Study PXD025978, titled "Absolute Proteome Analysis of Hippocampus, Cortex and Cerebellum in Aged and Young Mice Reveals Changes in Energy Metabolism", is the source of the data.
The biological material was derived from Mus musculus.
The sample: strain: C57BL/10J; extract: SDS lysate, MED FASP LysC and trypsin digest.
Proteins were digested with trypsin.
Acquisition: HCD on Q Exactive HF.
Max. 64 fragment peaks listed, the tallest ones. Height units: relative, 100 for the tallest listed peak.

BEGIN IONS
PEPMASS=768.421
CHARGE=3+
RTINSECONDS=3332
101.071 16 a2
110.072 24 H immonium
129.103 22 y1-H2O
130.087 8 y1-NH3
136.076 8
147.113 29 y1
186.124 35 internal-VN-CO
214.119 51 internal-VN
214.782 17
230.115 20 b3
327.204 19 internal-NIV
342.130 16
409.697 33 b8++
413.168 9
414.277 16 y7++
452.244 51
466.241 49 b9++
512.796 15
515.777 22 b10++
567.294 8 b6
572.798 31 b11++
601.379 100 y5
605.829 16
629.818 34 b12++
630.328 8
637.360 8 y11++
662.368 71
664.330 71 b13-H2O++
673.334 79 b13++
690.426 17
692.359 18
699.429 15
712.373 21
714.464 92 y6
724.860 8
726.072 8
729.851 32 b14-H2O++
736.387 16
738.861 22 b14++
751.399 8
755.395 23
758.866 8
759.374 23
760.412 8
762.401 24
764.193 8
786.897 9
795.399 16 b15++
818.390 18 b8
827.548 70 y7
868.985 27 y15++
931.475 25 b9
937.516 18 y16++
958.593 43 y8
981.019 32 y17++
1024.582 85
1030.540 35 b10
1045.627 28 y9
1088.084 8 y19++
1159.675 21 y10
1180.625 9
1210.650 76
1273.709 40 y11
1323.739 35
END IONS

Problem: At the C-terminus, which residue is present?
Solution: Lysine (K)

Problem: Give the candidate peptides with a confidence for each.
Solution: GATLSHHNIVNNSMLIGQRLK, 0.99

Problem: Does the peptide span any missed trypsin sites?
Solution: Count: 1. Location: after R19.

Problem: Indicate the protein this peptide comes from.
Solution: Medium-chain acyl-CoA ligase ACSF2, mitochondrial (Acsf2, Q8VCW8), residues 272 to 292.

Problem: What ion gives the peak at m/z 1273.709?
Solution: The identity of the m/z 1273.709 peak is y11: the last 11 residues (NNSMLIGQRLK), charge 1+.